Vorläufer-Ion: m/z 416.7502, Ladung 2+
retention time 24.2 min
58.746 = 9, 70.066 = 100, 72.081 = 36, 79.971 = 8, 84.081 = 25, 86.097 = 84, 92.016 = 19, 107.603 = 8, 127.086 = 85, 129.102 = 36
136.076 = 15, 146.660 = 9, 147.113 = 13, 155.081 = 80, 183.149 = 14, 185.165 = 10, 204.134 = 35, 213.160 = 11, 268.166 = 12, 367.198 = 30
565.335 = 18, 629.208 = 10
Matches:
1. GPLVVYGK 0.99
Chemical formula: C40H65N9O10
Share of listed intensity explained: 89%
Cleavages seen: 5 of 7
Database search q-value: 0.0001
Protein match: 60S ribosomal protein L4-like (LOC103507347, A0A3Q0IP06)
Residues: 11-18
Protein's organism: Diaphorina citri
Precursor neutral mass: 831.486 Da
Order taken from the database: G1-P2
Fragment matches:
70.066  imm. P
72.081  imm. V
84.081  imm. K-NH3
86.097  imm. L/I
127.086  a2
129.102  y1-H2O
136.076  imm. Y
147.113  y1
155.081  b2
185.165  LV-CO internal
204.134  y2
213.160  LV internal
268.166  b3
367.198  y3
565.335  y5

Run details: The sample analysed here came from Diaphorina citri. The digest was prepared with trypsin. Instrument: Q Exactive.